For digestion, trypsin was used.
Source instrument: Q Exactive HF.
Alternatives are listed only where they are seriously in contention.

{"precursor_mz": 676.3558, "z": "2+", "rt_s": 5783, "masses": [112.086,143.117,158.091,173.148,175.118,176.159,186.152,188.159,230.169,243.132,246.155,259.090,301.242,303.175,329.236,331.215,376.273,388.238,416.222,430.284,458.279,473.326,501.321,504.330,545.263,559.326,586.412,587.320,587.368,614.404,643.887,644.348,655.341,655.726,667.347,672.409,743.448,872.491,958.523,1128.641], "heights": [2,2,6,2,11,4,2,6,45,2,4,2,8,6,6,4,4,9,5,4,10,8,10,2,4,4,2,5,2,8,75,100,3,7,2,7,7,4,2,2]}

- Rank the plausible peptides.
  [TMT6plex]-TGILEESM[Oxidation]AR
Chance of being right: 0.99

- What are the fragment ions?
  175.118 y1; 246.155 y2; 331.215 b1; 388.238 b2; 501.321 b3; 614.404 b4; 743.448 b5; 872.491 b6; 158.091 y1-NH3; 416.222 y4-CH4SO; 545.263 y5-CH4SO; 473.326 a3; 586.412 a4; 667.347 prec-H2O++; 112.086 Imm-R-NH3; 230.169 tag ion

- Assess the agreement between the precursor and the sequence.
  The m/z should be 676.3581 in theory, so the error is -3.4 ppm.

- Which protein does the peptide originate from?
  Synaptopodin (Synpo, Q8CC35, Mus musculus), residues 595 to 604 (shared; other genes: 1).

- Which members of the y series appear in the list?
  y1 and y2.